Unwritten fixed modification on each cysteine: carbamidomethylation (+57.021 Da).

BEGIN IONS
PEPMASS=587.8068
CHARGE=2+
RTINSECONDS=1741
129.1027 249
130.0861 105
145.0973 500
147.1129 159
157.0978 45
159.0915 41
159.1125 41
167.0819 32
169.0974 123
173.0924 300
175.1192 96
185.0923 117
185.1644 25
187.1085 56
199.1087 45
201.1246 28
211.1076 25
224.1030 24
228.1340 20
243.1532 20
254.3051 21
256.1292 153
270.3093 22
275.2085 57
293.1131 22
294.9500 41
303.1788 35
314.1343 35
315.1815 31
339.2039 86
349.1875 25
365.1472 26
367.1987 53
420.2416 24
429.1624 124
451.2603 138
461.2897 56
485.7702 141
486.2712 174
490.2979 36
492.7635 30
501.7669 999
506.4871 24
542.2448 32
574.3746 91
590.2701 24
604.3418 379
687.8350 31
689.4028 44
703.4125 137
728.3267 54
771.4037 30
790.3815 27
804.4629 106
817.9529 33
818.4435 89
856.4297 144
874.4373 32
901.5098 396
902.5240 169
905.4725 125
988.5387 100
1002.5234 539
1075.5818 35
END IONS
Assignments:
y1 +K	147.1129
y2 +K	275.2085
y3 +W	461.2897
y4 +I	574.3746
y5 +D	689.4028
y6 +E	818.4435
y7 +S	905.4725
y8 +P	1002.5234
y8^2	501.7669
b2 +TA	173.0924
y1-18	129.1027
y1-17	130.0861
y8-18^2	492.7635
a2	145.0973
int(PS-28)	157.0978
int(PS-18)	167.0819
int(AP)	169.0974
int(PS)	185.0923
int(APS)	256.1292
int(PSE)	314.1343
int(WK)	315.1815
int(PSED)	429.1624
int(PSEDI)	542.2448
int(PSEDIW)	728.3267
imm W	159.0915
Peptide candidates: {"TAPSEDIWKK": 0.99}
Formula: C53H83N13O17
Calculated monoisotopic mass: 1173.6030 Da
Precursor error: -3.4 ppm
Share of listed intensity explained: 59%
Taxon: Homo sapiens

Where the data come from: The sample under study is from Homo sapiens. Frag. method: HCD.